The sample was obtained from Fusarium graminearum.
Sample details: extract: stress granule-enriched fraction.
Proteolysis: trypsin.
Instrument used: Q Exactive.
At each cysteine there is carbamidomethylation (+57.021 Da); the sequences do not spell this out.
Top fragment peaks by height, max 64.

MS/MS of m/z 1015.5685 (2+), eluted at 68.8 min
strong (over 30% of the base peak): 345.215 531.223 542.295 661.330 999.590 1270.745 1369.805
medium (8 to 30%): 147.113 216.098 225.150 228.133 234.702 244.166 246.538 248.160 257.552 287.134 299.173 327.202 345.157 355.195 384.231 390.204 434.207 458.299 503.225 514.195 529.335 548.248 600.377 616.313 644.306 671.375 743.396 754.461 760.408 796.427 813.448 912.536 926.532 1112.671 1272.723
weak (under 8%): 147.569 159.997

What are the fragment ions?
[(147.113, "y1"), (248.160, "y2"), (345.215, "y3"), (458.299, "y4"), (529.335, "y5"), (600.377, "y6"), (912.536, "y9"), (999.590, "y10"), (1112.671, "y11"), (1270.745, "y13"), (1369.805, "y14"), (434.207, "b4"), (548.248, "b5"), (661.330, "b6"), (760.408, "b7"), (327.202, "y3-H2O"), (345.157, "b3-H2O"), (531.223, "b5-NH3"), (644.306, "b6-NH3"), (216.098, "internal SQ"), (228.133, "internal NL"), (287.134, "internal SQA"), (299.173, "internal ANL")]

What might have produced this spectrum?
FSQANLVSAISAQLAAIPTK
Estimated probability: 0.99

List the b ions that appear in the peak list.
b4, b5, b6 and b7.

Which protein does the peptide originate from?
AMP-dependent synthetase/ligase domain-containing protein (FUG_LOCUS104027, A0A2H3FY31, Gibberella zeae), residues 300 to 319.